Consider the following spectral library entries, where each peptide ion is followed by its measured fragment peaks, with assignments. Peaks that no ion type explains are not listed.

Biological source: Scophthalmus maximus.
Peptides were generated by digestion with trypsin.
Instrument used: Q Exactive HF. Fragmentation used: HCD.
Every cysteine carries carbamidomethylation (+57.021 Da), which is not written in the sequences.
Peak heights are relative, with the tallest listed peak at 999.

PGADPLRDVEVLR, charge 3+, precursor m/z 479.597
127.09 47 a2, 155.08 97 b2, 175.12 107 y1, 226.12 64 b3, 271.18 20 y2-NH3, 341.15 185 b4,
387.27 33 y3, 411.71 19 b8 2+, 540.31 58 y9-NH3 2+, 548.83 999 y9 2+, 606.34 60 y10 2+, 615.38 31 y5,
641.86 141 y11 2+, 670.37 985 y12 2+, 730.41 32 y6
Match confidence: secure, 99%

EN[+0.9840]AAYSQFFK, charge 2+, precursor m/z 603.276
129.10 394 y1-H2O, 130.09 274 y1-NH3, 136.08 699 immonium Y, 147.11 597 y1, 217.08 262 a2, 227.07 280 b2-H2O,
245.08 319 b2, 294.18 271 y2, 298.10 516 b3-H2O, 316.11 264 b3, 369.14 358 b4-H2O, 656.34 937 y5,
819.41 999 y6, 890.44 528 y7, 961.49 336 y8
Match confidence: secure, 98%